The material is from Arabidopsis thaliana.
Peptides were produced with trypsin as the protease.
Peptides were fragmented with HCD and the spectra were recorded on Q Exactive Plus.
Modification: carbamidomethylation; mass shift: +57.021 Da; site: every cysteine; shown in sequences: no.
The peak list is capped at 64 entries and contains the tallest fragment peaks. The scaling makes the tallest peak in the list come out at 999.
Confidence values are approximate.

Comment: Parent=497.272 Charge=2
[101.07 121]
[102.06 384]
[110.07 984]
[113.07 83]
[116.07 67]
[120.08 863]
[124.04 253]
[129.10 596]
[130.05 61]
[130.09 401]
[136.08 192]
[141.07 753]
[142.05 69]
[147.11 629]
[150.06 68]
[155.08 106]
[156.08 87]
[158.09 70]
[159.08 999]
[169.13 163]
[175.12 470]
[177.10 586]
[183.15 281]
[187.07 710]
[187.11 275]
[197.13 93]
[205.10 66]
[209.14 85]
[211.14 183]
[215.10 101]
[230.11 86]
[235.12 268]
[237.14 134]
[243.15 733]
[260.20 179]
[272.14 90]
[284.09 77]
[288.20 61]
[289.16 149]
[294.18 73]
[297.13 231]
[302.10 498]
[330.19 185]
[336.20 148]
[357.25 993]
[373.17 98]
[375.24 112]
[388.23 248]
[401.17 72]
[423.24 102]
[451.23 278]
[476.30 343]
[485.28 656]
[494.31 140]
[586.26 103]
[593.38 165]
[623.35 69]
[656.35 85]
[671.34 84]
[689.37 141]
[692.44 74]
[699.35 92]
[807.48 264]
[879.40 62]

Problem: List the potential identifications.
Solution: GEDVVHPLK
Estimated confidence: very high, 99%

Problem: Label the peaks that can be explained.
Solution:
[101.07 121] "?"
[102.06 384] "imm(E)"
[110.07 984] "imm(H)"
[113.07 83] "?"
[116.07 67] "?"
[120.08 863] "?"
[124.04 253] "?"
[129.10 596] "y1-H2O"
[130.05 61] "?"
[130.09 401] "y1-NH3"
[136.08 192] "?"
[141.07 753] "?"
[142.05 69] "?"
[147.11 629] "y1"
[150.06 68] "?"
[155.08 106] "?"
[156.08 87] "?"
[158.09 70] "?"
[159.08 999] "a2"
[169.13 163] "?"
[175.12 470] "?"
[177.10 586] "?"
[183.15 281] "?"
[187.07 710] "b2"
[187.11 275] "?"
[197.13 93] "?"
[205.10 66] "?"
[209.14 85] "?"
[211.14 183] "?"
[215.10 101] "?"
[230.11 86] "?"
[235.12 268] "?"
[237.14 134] "?"
[243.15 733] "?"
[260.20 179] "y2"
[272.14 90] "?"
[284.09 77] "b3-H2O"
[288.20 61] "?"
[289.16 149] "?"
[294.18 73] "?"
[297.13 231] "?"
[302.10 498] "b3"
[330.19 185] "?"
[336.20 148] "internal VVH"
[357.25 993] "y3"
[373.17 98] "a4"
[375.24 112] "?"
[388.23 248] "?"
[401.17 72] "b4"
[423.24 102] "?"
[451.23 278] "internal DVVH"
[476.30 343] "y4-H2O"
[485.28 656] "?"
[494.31 140] "y4"
[586.26 103] "?"
[593.38 165] "y5"
[623.35 69] "?"
[656.35 85] "?"
[671.34 84] "?"
[689.37 141] "?"
[692.44 74] "y6"
[699.35 92] "?"
[807.48 264] "y7"
[879.40 62] "?"